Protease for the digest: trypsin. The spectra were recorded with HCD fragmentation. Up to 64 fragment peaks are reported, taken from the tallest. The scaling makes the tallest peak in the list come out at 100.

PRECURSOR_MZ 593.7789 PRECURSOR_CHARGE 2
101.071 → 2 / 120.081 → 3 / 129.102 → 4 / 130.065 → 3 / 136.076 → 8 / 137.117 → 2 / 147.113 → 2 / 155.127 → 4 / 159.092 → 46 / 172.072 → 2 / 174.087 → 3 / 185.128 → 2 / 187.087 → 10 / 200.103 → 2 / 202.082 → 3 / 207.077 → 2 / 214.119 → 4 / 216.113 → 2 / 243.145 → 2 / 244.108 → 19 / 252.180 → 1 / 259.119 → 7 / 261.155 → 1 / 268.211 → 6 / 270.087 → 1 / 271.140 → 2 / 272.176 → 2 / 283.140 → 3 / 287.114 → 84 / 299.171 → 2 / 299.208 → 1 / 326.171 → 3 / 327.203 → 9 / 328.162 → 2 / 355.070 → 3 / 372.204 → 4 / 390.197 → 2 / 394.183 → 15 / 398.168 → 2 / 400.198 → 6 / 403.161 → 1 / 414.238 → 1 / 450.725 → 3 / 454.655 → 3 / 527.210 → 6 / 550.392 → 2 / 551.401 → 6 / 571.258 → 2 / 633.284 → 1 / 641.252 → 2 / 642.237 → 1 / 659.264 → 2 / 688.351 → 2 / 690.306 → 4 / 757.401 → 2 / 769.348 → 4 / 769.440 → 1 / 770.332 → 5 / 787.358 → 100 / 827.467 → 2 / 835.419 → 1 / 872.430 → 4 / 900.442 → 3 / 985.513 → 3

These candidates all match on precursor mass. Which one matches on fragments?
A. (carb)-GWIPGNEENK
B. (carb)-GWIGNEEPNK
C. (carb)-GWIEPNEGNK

A
Matched fragment ions of the b and y series: 11 for A, 9 for B and 8 for C.

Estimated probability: 0.99
Assignments: y7 787.358, b2 287.114, imm W 159.092, y7²⁺ 394.183, a2 259.119, b3 400.198, internal-PGNEE 527.210, y7-NH3 770.332, a3 372.204, y6 690.306, y7-H2O 769.348, y1-H2O 129.102, y8 900.442, y8²⁺ 450.725, internal-GN 172.072, internal-PGNE 398.168, internal-PGNEEN 641.252, y1 147.113, y3 390.197, y2-H2O 243.145, y2 261.155, y5 633.284